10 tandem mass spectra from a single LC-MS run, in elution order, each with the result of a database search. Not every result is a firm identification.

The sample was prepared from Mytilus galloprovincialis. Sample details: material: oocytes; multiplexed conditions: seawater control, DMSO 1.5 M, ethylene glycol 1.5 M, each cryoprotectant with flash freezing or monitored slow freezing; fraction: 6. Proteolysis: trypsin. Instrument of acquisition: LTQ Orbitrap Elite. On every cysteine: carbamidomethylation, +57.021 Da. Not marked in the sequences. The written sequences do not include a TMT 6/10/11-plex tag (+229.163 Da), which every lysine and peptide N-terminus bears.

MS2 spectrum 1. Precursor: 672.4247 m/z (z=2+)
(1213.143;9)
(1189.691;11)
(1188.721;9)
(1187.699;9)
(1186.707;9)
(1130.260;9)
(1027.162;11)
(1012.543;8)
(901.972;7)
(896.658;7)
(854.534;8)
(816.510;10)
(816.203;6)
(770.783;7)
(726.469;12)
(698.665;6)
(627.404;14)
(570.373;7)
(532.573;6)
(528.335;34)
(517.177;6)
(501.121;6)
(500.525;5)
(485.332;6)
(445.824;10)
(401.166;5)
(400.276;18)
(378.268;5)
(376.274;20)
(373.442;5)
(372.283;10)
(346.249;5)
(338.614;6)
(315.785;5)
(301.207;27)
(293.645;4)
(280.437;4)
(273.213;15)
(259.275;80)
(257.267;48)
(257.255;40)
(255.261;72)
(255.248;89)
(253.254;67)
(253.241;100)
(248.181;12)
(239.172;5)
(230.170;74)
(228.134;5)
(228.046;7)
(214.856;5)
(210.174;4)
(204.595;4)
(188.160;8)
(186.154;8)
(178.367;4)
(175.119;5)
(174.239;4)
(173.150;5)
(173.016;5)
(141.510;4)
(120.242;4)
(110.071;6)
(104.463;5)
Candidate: AVQVVQNK, 80%
Matched peaks:
(1213.143;9) unassigned
(1189.691;11) unassigned
(1188.721;9) unassigned
(1187.699;9) unassigned
(1186.707;9) unassigned
(1130.260;9) unassigned
(1027.162;11) unassigned
(1012.543;8) unassigned
(901.972;7) unassigned
(896.658;7) unassigned
(854.534;8) b_6
(816.510;10) y_5
(816.203;6) unassigned
(770.783;7) unassigned
(726.469;12) b_5
(698.665;6) unassigned
(627.404;14) b_4
(570.373;7) unassigned
(532.573;6) unassigned
(528.335;34) b_3
(517.177;6) unassigned
(501.121;6) unassigned
(500.525;5) unassigned
(485.332;6) unassigned
(445.824;10) unassigned
(401.166;5) unassigned
(400.276;18) b_2
(378.268;5) unassigned
(376.274;20) y_1
(373.442;5) unassigned
(372.283;10) a_2
(346.249;5) unassigned
(338.614;6) unassigned
(315.785;5) unassigned
(301.207;27) b_1
(293.645;4) unassigned
(280.437;4) unassigned
(273.213;15) a_1
(259.275;80) unassigned
(257.267;48) unassigned
(257.255;40) unassigned
(255.261;72) unassigned
(255.248;89) unassigned
(253.254;67) unassigned
(253.241;100) unassigned
(248.181;12) unassigned
(239.172;5) unassigned
(230.170;74) tag ion
(228.134;5) unassigned
(228.046;7) unassigned
(214.856;5) unassigned
(210.174;4) unassigned
(204.595;4) unassigned
(188.160;8) unassigned
(186.154;8) unassigned
(178.367;4) unassigned
(175.119;5) unassigned
(174.239;4) unassigned
(173.150;5) unassigned
(173.016;5) unassigned
(141.510;4) unassigned
(120.242;4) unassigned
(110.071;6) unassigned
(104.463;5) unassigned

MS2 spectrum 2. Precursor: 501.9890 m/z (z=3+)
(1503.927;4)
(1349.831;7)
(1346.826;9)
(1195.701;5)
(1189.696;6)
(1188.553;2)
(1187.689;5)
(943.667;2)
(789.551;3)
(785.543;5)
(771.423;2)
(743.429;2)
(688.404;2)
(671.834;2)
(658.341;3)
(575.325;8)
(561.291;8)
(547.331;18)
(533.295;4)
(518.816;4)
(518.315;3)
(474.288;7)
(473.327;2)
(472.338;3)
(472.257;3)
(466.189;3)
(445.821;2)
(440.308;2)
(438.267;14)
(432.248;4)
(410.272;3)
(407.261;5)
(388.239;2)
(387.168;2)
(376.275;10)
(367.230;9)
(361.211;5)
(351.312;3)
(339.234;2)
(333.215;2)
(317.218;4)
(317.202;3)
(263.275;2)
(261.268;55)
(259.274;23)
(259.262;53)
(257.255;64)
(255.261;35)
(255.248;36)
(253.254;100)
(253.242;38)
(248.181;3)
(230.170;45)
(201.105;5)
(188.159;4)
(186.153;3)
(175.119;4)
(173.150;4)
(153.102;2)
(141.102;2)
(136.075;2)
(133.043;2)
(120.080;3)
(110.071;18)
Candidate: MAEPLKK, 85%
Molecular formula: C60[13C]12H125N12[15N]3O16S
Matched peaks:
(1503.927;4) unassigned
(1349.831;7) unassigned
(1346.826;9) unassigned
(1195.701;5) unassigned
(1189.696;6) unassigned
(1188.553;2) unassigned
(1187.689;5) unassigned
(943.667;2) y_4
(789.551;3) unassigned
(785.543;5) unassigned
(771.423;2) b_5
(743.429;2) a_5
(688.404;2) unassigned
(671.834;2) unassigned
(658.341;3) b_4
(575.325;8) unassigned
(561.291;8) b_3
(547.331;18) unassigned
(533.295;4) a_3
(518.816;4) unassigned
(518.315;3) unassigned
(474.288;7) unassigned
(473.327;2) unassigned
(472.338;3) y_4++
(472.257;3) unassigned
(466.189;3) unassigned
(445.821;2) unassigned
(440.308;2) unassigned
(438.267;14) unassigned
(432.248;4) b_2
(410.272;3) unassigned
(407.261;5) unassigned
(388.239;2) unassigned
(387.168;2) unassigned
(376.275;10) y_1
(367.230;9) unassigned
(361.211;5) b_1
(351.312;3) unassigned
(339.234;2) unassigned
(333.215;2) a_1
(317.218;4) unassigned
(317.202;3) unassigned
(263.275;2) unassigned
(261.268;55) unassigned
(259.274;23) unassigned
(259.262;53) unassigned
(257.255;64) unassigned
(255.261;35) unassigned
(255.248;36) unassigned
(253.254;100) unassigned
(253.242;38) unassigned
(248.181;3) unassigned
(230.170;45) tag ion
(201.105;5) unassigned
(188.159;4) unassigned
(186.153;3) unassigned
(175.119;4) unassigned
(173.150;4) unassigned
(153.102;2) unassigned
(141.102;2) unassigned
(136.075;2) unassigned
(133.043;2) unassigned
(120.080;3) unassigned
(110.071;18) unassigned

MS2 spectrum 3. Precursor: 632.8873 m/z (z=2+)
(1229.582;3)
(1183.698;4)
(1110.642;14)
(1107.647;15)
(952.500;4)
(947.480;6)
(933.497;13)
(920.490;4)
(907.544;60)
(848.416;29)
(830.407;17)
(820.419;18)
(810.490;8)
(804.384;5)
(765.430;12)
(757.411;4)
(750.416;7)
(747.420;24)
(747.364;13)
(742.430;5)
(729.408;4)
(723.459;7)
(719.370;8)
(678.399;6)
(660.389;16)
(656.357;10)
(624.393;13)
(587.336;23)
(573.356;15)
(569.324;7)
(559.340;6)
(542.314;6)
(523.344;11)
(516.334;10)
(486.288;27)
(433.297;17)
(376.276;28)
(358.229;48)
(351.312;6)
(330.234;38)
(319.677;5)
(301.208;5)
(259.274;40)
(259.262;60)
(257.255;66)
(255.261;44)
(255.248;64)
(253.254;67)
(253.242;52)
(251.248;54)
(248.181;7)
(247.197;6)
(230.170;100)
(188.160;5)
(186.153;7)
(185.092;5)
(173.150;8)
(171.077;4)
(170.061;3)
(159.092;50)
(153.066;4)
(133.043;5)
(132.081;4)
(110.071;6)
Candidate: QPSVTFK, 85%
Molecular formula: C53[13C]8H99N11[15N]2O15
Matched peaks:
(1229.582;3) unassigned
(1183.698;4) unassigned
(1110.642;14) unassigned
(1107.647;15) unassigned
(952.500;4) unassigned
(947.480;6) unassigned
(933.497;13) unassigned
(920.490;4) unassigned
(907.544;60) y_6
(848.416;29) unassigned
(830.407;17) unassigned
(820.419;18) unassigned
(810.490;8) y_5
(804.384;5) unassigned
(765.430;12) unassigned
(757.411;4) unassigned
(750.416;7) unassigned
(747.420;24) unassigned
(747.364;13) unassigned
(742.430;5) b_5
(729.408;4) unassigned
(723.459;7) y_4
(719.370;8) unassigned
(678.399;6) unassigned
(660.389;16) unassigned
(656.357;10) unassigned
(624.393;13) y_3
(587.336;23) unassigned
(573.356;15) unassigned
(569.324;7) unassigned
(559.340;6) unassigned
(542.314;6) b_3
(523.344;11) y_2
(516.334;10) unassigned
(486.288;27) unassigned
(433.297;17) unassigned
(376.276;28) y_1
(358.229;48) b_1
(351.312;6) unassigned
(330.234;38) a_1
(319.677;5) unassigned
(301.208;5) unassigned
(259.274;40) unassigned
(259.262;60) unassigned
(257.255;66) unassigned
(255.261;44) unassigned
(255.248;64) unassigned
(253.254;67) unassigned
(253.242;52) unassigned
(251.248;54) unassigned
(248.181;7) unassigned
(247.197;6) unassigned
(230.170;100) tag ion
(188.160;5) unassigned
(186.153;7) unassigned
(185.092;5) unassigned
(173.150;8) unassigned
(171.077;4) unassigned
(170.061;3) unassigned
(159.092;50) unassigned
(153.066;4) unassigned
(133.043;5) unassigned
(132.081;4) unassigned
(110.071;6) unassigned

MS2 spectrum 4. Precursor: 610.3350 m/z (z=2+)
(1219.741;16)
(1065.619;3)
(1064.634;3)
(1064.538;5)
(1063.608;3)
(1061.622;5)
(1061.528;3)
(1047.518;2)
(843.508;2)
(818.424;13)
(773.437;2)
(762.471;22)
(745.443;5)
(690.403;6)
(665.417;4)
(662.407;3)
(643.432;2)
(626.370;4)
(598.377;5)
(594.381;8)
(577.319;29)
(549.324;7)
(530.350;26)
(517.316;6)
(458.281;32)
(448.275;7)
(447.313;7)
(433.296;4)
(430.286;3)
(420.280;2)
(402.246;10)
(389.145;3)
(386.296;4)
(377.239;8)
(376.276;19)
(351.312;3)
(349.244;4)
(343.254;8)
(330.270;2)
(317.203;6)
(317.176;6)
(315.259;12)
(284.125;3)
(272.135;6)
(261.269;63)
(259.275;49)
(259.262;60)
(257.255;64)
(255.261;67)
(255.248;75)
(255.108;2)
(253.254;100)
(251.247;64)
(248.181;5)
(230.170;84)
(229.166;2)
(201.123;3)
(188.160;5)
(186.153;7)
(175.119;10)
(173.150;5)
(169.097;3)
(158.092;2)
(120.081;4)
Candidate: SLSWDINR, 55%
Matched peaks:
(1219.741;16) unassigned
(1065.619;3) unassigned
(1064.634;3) unassigned
(1064.538;5) unassigned
(1063.608;3) unassigned
(1061.622;5) unassigned
(1061.528;3) unassigned
(1047.518;2) unassigned
(843.508;2) unassigned
(818.424;13) b_5
(773.437;2) unassigned
(762.471;22) unassigned
(745.443;5) unassigned
(690.403;6) unassigned
(665.417;4) unassigned
(662.407;3) unassigned
(643.432;2) unassigned
(626.370;4) unassigned
(598.377;5) unassigned
(594.381;8) unassigned
(577.319;29) unassigned
(549.324;7) unassigned
(530.350;26) unassigned
(517.316;6) b_3
(458.281;32) unassigned
(448.275;7) unassigned
(447.313;7) unassigned
(433.296;4) unassigned
(430.286;3) b_2
(420.280;2) unassigned
(402.246;10) y_3
(389.145;3) unassigned
(386.296;4) unassigned
(377.239;8) unassigned
(376.276;19) unassigned
(351.312;3) unassigned
(349.244;4) unassigned
(343.254;8) unassigned
(330.270;2) unassigned
(317.203;6) b_1
(317.176;6) unassigned
(315.259;12) unassigned
(284.125;3) unassigned
(272.135;6) y_2-NH3
(261.269;63) unassigned
(259.275;49) unassigned
(259.262;60) unassigned
(257.255;64) unassigned
(255.261;67) unassigned
(255.248;75) unassigned
(255.108;2) unassigned
(253.254;100) unassigned
(251.247;64) unassigned
(248.181;5) unassigned
(230.170;84) tag ion
(229.166;2) unassigned
(201.123;3) unassigned
(188.160;5) unassigned
(186.153;7) unassigned
(175.119;10) y_1
(173.150;5) unassigned
(169.097;3) unassigned
(158.092;2) y_1-NH3
(120.081;4) unassigned

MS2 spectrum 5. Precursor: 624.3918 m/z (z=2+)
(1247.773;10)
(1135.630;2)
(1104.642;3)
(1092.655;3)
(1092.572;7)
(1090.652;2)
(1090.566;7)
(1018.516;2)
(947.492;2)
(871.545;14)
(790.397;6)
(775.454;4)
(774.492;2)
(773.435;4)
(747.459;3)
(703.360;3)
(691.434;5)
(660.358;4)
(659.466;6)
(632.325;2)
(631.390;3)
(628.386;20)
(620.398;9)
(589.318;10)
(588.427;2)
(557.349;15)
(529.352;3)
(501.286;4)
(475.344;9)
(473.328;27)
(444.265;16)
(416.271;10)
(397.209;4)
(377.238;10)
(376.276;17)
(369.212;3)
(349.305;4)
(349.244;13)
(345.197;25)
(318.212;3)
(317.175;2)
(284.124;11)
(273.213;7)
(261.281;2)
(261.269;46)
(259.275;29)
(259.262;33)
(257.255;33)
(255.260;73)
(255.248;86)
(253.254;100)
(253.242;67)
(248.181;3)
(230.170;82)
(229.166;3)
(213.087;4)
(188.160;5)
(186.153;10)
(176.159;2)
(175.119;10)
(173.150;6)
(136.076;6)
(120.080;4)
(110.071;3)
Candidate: FPDAIVK, 90%
Molecular formula: C54[13C]8H100N10[15N]2O14
Matched peaks:
(1247.773;10) p
(1135.630;2) unassigned
(1104.642;3) unassigned
(1092.655;3) unassigned
(1092.572;7) unassigned
(1090.652;2) unassigned
(1090.566;7) unassigned
(1018.516;2) unassigned
(947.492;2) unassigned
(871.545;14) y_6
(790.397;6) unassigned
(775.454;4) unassigned
(774.492;2) y_5
(773.435;4) b_5
(747.459;3) unassigned
(703.360;3) unassigned
(691.434;5) unassigned
(660.358;4) b_4
(659.466;6) y_4
(632.325;2) unassigned
(631.390;3) unassigned
(628.386;20) unassigned
(620.398;9) unassigned
(589.318;10) b_3
(588.427;2) y_3
(557.349;15) unassigned
(529.352;3) unassigned
(501.286;4) unassigned
(475.344;9) y_2
(473.328;27) unassigned
(444.265;16) unassigned
(416.271;10) unassigned
(397.209;4) unassigned
(377.238;10) b_1
(376.276;17) y_1
(369.212;3) unassigned
(349.305;4) unassigned
(349.244;13) a_1
(345.197;25) unassigned
(318.212;3) unassigned
(317.175;2) unassigned
(284.124;11) unassigned
(273.213;7) unassigned
(261.281;2) unassigned
(261.269;46) unassigned
(259.275;29) unassigned
(259.262;33) unassigned
(257.255;33) unassigned
(255.260;73) unassigned
(255.248;86) unassigned
(253.254;100) unassigned
(253.242;67) unassigned
(248.181;3) unassigned
(230.170;82) tag ion
(229.166;3) unassigned
(213.087;4) unassigned
(188.160;5) unassigned
(186.153;10) unassigned
(176.159;2) unassigned
(175.119;10) unassigned
(173.150;6) unassigned
(136.076;6) unassigned
(120.080;4) imm(F)
(110.071;3) unassigned

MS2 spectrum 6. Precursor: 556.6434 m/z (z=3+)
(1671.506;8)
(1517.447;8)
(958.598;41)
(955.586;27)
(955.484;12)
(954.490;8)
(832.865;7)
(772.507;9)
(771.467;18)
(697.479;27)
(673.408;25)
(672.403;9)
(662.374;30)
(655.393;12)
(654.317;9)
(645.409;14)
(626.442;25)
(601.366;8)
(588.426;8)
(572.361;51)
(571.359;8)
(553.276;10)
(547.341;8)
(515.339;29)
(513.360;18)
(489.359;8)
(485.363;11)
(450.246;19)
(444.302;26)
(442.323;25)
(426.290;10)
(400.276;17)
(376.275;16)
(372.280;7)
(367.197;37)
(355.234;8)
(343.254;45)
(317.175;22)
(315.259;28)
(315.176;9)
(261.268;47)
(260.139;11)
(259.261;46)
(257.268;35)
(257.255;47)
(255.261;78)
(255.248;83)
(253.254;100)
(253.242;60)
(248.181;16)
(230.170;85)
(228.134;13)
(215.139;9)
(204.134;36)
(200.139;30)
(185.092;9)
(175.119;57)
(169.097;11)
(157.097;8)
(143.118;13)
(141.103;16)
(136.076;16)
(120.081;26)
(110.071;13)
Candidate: unidentified

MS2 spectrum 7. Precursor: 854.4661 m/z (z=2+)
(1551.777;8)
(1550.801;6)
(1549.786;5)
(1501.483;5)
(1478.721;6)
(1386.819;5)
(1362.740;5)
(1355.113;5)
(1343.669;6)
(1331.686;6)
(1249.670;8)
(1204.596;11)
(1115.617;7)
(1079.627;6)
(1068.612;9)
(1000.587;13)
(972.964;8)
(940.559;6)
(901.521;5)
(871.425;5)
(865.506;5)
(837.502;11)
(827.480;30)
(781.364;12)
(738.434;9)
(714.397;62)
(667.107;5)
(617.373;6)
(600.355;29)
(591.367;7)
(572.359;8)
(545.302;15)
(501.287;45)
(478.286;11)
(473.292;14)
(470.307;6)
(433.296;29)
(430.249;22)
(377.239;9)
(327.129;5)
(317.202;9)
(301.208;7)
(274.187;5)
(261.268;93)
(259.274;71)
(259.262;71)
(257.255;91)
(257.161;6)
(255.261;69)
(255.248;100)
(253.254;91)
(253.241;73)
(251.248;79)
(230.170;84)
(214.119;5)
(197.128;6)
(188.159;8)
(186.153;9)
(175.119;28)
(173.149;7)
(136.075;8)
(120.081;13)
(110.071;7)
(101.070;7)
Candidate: FTLFVPNDAAIDR, 75%
Matched peaks:
(1551.777;8) unassigned
(1550.801;6) unassigned
(1549.786;5) unassigned
(1501.483;5) unassigned
(1478.721;6) unassigned
(1386.819;5) unassigned
(1362.740;5) unassigned
(1355.113;5) unassigned
(1343.669;6) unassigned
(1331.686;6) y_12
(1249.670;8) unassigned
(1204.596;11) unassigned
(1115.617;7) unassigned
(1079.627;6) unassigned
(1068.612;9) unassigned
(1000.587;13) unassigned
(972.964;8) unassigned
(940.559;6) unassigned
(901.521;5) unassigned
(871.425;5) y_8
(865.506;5) unassigned
(837.502;11) b_5
(827.480;30) unassigned
(781.364;12) unassigned
(738.434;9) b_4
(714.397;62) unassigned
(667.107;5) unassigned
(617.373;6) unassigned
(600.355;29) unassigned
(591.367;7) b_3
(572.359;8) unassigned
(545.302;15) y_5
(501.287;45) unassigned
(478.286;11) b_2
(473.292;14) unassigned
(470.307;6) unassigned
(433.296;29) unassigned
(430.249;22) unassigned
(377.239;9) b_1
(327.129;5) unassigned
(317.202;9) unassigned
(301.208;7) unassigned
(274.187;5) unassigned
(261.268;93) unassigned
(259.274;71) unassigned
(259.262;71) unassigned
(257.255;91) unassigned
(257.161;6) unassigned
(255.261;69) unassigned
(255.248;100) unassigned
(253.254;91) unassigned
(253.241;73) unassigned
(251.248;79) unassigned
(230.170;84) tag ion
(214.119;5) unassigned
(197.128;6) unassigned
(188.159;8) unassigned
(186.153;9) unassigned
(175.119;28) y_1
(173.149;7) unassigned
(136.075;8) unassigned
(120.081;13) imm(F)
(110.071;7) unassigned
(101.070;7) unassigned
Probably mixed in: AEAVNLLQMLDDNKDGK (3+), giving b_2 430.249, y_2 433.296, b_3 501.287, b_4 600.355, b_5 714.397, b_6 827.480, b_7 940.559, y_7 1249.670

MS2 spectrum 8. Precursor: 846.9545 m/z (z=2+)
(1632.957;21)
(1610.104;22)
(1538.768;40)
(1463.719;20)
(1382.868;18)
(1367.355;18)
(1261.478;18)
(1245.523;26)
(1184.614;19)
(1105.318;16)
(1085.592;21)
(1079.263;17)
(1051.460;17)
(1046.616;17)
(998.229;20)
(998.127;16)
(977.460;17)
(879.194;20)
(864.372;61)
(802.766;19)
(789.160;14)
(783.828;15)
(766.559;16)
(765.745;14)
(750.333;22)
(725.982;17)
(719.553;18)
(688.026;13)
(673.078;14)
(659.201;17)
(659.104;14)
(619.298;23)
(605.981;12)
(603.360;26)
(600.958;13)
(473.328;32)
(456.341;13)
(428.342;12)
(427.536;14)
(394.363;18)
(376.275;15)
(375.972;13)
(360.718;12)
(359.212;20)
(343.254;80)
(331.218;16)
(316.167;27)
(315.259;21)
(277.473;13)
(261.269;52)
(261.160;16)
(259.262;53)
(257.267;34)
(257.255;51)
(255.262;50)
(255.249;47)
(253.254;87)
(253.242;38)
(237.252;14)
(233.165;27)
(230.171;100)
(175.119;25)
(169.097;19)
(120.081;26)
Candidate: EMEMNILPAFLR, 80%
Matched peaks:
(1632.957;21) unassigned
(1610.104;22) unassigned
(1538.768;40) unassigned
(1463.719;20) unassigned
(1382.868;18) unassigned
(1367.355;18) unassigned
(1261.478;18) unassigned
(1245.523;26) unassigned
(1184.614;19) unassigned
(1105.318;16) unassigned
(1085.592;21) unassigned
(1079.263;17) unassigned
(1051.460;17) unassigned
(1046.616;17) unassigned
(998.229;20) unassigned
(998.127;16) unassigned
(977.460;17) b_6
(879.194;20) unassigned
(864.372;61) b_5
(802.766;19) unassigned
(789.160;14) unassigned
(783.828;15) unassigned
(766.559;16) unassigned
(765.745;14) unassigned
(750.333;22) b_4
(725.982;17) unassigned
(719.553;18) unassigned
(688.026;13) unassigned
(673.078;14) unassigned
(659.201;17) unassigned
(659.104;14) unassigned
(619.298;23) b_3
(605.981;12) unassigned
(603.360;26) y_5
(600.958;13) unassigned
(473.328;32) unassigned
(456.341;13) unassigned
(428.342;12) unassigned
(427.536;14) unassigned
(394.363;18) unassigned
(376.275;15) unassigned
(375.972;13) unassigned
(360.718;12) unassigned
(359.212;20) b_1
(343.254;80) unassigned
(331.218;16) a_1
(316.167;27) unassigned
(315.259;21) unassigned
(277.473;13) unassigned
(261.269;52) unassigned
(261.160;16) unassigned
(259.262;53) unassigned
(257.267;34) unassigned
(257.255;51) unassigned
(255.262;50) unassigned
(255.249;47) unassigned
(253.254;87) unassigned
(253.242;38) unassigned
(237.252;14) unassigned
(233.165;27) unassigned
(230.171;100) tag ion
(175.119;25) y_1
(169.097;19) unassigned
(120.081;26) imm(F)

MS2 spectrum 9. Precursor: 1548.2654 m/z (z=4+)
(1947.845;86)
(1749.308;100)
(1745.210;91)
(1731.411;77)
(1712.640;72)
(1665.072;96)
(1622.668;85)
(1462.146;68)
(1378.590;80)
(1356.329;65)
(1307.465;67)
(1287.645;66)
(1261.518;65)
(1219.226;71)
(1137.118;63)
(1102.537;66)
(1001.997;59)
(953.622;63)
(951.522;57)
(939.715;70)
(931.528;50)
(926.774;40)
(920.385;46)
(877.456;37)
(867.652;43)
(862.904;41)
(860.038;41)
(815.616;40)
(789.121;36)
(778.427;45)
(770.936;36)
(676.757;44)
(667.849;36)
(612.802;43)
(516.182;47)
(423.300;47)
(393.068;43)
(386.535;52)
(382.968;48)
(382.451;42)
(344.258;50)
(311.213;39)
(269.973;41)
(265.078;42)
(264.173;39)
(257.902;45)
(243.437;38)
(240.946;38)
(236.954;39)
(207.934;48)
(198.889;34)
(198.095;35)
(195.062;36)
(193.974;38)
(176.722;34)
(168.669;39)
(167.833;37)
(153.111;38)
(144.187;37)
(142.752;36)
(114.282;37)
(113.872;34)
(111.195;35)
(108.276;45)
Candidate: no peptide assigned

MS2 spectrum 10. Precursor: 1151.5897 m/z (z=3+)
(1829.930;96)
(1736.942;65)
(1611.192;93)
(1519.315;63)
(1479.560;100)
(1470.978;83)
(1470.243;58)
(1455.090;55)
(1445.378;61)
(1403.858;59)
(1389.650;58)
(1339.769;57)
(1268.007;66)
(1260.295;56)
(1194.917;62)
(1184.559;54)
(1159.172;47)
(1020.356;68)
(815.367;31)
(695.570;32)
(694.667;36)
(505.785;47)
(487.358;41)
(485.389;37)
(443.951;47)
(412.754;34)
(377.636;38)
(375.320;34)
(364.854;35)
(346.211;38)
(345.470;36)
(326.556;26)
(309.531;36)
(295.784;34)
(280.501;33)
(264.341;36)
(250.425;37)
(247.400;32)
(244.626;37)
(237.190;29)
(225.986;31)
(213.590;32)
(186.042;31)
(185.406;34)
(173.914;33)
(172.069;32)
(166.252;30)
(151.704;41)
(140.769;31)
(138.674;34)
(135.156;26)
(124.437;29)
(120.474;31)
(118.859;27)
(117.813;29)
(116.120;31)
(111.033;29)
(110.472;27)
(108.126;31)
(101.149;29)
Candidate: none found